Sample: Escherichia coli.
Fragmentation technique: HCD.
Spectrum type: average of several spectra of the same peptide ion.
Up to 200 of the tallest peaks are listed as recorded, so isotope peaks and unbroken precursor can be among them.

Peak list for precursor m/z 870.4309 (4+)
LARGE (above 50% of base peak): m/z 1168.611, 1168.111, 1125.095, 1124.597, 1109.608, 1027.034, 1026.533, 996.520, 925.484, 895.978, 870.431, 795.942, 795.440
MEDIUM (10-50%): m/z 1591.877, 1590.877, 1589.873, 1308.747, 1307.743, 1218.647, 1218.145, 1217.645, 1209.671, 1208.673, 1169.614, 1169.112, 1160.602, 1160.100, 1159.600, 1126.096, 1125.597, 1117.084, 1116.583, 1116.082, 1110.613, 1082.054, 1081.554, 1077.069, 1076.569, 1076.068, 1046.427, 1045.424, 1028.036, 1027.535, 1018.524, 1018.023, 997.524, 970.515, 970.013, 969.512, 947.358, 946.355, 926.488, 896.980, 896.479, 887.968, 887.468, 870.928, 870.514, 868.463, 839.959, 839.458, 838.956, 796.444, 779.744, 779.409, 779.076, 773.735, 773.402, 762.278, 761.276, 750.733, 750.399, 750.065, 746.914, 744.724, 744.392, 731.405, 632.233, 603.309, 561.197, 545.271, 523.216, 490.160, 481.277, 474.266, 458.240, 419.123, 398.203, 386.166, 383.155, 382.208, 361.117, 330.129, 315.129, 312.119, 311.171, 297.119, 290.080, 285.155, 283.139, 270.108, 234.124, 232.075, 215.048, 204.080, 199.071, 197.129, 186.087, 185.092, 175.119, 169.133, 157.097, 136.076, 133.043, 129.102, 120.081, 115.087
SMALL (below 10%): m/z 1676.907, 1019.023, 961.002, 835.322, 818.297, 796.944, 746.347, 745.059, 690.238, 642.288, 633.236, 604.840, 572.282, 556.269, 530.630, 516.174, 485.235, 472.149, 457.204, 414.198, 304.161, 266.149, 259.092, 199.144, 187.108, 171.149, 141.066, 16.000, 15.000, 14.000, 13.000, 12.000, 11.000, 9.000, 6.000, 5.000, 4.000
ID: AC[Carbamidomethyl]EEAAEGQVVSPVNFNSPGQVVIAGHKEAVER (99%)
Monoisotopic mass: 3477.6947 Da
Share of listed intensity explained: 89%
Cleavages seen: 29 of 32
Protein match: Malonyl CoA-acyl carrier protein transacylase (fabD, P0AAI9)
Organism: Escherichia coli
Order not shown by the fragments: A1-C2, G20-Q21, A30-V31
Ions assigned: 120.081 [immonium F] | 133.043 [immonium C(cam)] | 157.097 [internal-SP-CO] | 169.133 [internal-PV-CO] | 171.149 [internal-VV-CO] | 175.119 [y1] | 185.092 [internal-SP] | 186.087 [internal-GQ] | 187.108 [internal-VS] | 197.129 [internal-PV] | 199.144 [internal-VV] | 204.080 [a2] | 232.075 [b2] | 259.092 [internal-EE] | 283.139 [internal-PGQ] | 285.155 [internal-GQV] | 290.080 [internal-C[Carbamidomethyl]E] | 297.119 [internal-EGQ-H2O] | 304.161 [y2] | 311.171 [internal-PVN] | 312.119 [internal-EEA-H2O] | 315.129 [internal-EGQ] | 330.129 [internal-EEA] | 361.117 [b3] | 382.208 [internal-PGQV] | 386.166 [internal-AEGQ] | 398.203 [internal-SPVN] | 414.198 [internal-EGQV] | 419.123 [internal-C[Carbamidomethyl]EE] | 458.240 [internal-PVNF] | 472.149 [b4-H2O] | 474.266 [y4] | 481.277 [internal-PGQVV] | 490.160 [b4] | 530.630 [y15+++] | 561.197 [b5] | 572.282 [internal-PVNFN] | 603.309 [y5] | 604.840 [y11++] | 632.233 [b6] | 633.236 [b6 M+1] | 731.405 [y6] | 746.914 [y14++] | 750.065 [y21+++] | 750.399 [y21+++ M+1] | 750.733 [y21+++ M+2] | 761.276 [b7] | 762.278 [b7 M+1] | 779.076 [y22+++] | 779.409 [y22+++ M+1] | 779.744 [y22+++ M+2] | 795.440 [y15++] | 795.942 [y15++ M+1] | 796.444 [y15++ M+2] | 796.944 [y15++ M+3] | 818.297 [b8] | 838.956 [y16++] | 839.458 [y16++ M+1] | 839.959 [y16++ M+2] | 868.463 [y7] | 870.431 [parent++++] | 887.468 [y17-NH3++] | 887.968 [y17-NH3++ M+1] | 895.978 [y17++] | 896.479 [y17++ M+1] | 896.980 [y17++ M+2] | 925.484 [y8] | 926.488 [y8 M+1] | 946.355 [b9] | 947.358 [b9 M+1] | 961.002 [y18-NH3++] | 969.512 [y18++] | 970.013 [y18++ M+1] | 970.515 [y18++ M+2] | 996.520 [y9] | 997.524 [y9 M+1] | 1018.023 [y19-NH3++] | 1018.524 [y19-NH3++ M+1] | 1019.023 [y19-NH3++ M+2] | 1026.533 [y19++] | 1027.034 [y19++ M+1] | 1027.535 [y19++ M+2] | 1028.036 [y19++ M+3] | 1045.424 [b10] | 1046.427 [b10 M+1] | 1076.068 [y20++] | 1076.569 [y20++ M+1] | 1077.069 [y20++ M+2] | 1109.608 [y10] | 1110.613 [y10 M+1] | 1116.082 [y21-NH3++] | 1116.583 [y21-NH3++ M+1] | 1117.084 [y21-NH3++ M+2] | 1124.597 [y21++] | 1125.095 [y21++ M+1] | 1125.597 [y21++ M+2] | 1126.096 [y21++ M+3] | 1159.600 [y22-NH3++] | 1160.100 [y22-NH3++ M+1] | 1160.602 [y22-NH3++ M+2] | 1168.111 [y22++] | 1168.611 [y22++ M+1] | 1169.112 [y22++ M+2] | 1169.614 [y22++ M+3] | 1208.673 [y11] | 1209.671 [y11 M+1] | 1217.645 [y23++] | 1218.145 [y23++ M+1] | 1218.647 [y23++ M+2] | 1307.743 [y12] | 1308.747 [y12 M+1] | 1589.873 [y15] | 1590.877 [y15 M+1] | 1591.877 [y15 M+2] | 1676.907 [y16]